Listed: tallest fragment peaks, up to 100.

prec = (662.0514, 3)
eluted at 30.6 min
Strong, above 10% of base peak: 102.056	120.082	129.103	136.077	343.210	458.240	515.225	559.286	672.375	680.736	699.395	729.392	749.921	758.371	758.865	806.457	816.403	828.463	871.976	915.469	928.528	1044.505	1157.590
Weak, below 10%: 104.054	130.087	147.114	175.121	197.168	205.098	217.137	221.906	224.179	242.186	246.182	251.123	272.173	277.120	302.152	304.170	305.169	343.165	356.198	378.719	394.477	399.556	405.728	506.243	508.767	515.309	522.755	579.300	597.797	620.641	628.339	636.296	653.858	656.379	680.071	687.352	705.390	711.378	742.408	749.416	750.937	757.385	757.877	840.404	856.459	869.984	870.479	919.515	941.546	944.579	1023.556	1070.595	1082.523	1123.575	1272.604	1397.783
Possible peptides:
1. KLMLTPEQVVERTAAAVK (good)
PTMs: none; Elemental formula: C87H154N24O26S; Theoretical neutral mass: 1983.1187 Da; Cleavages seen: 7 of 17; Species: Acididesulfobacillus acetoxydans; Order not fixed by the main ion series: P6-A16
Identified fragments: 147.114 y1 +K, 246.182 y2 +V, 1397.783 y13, 699.395 y13(2+), 749.921 y14(2+) +T, 806.457 y15(2+) +L, 871.976 y16(2+) +M, 928.528 y17(2+) +L, 242.186 b2 +KL, 869.984 b16(2+), 919.515 b17(2+) +V, 129.103 y1-18, 130.087 y1-17, 828.463 y8-17, 224.179 b2-18, 356.198 b3-17, 1023.556 b9-17, 656.379 p-17(3+), 458.240 int. ERTA, 102.056 E immonium, 104.054 M immonium, 870.479 b16(2+) iso1

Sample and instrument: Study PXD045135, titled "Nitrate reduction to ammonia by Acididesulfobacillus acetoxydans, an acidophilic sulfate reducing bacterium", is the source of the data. The sample was taken from Acididesulfobacillus acetoxydans. Recorded for this sample: strain: DSM 29876; material: cells; medium: anoxic basal medium with glycerol and yeast extract; time: mid-exponential phase; treatment: sulfate as electron acceptor (20 mM sulfate). Proteins were cut into peptides with trypsin. The spectra come from Orbitrap Exploris 480, and fragmentation was by HCD.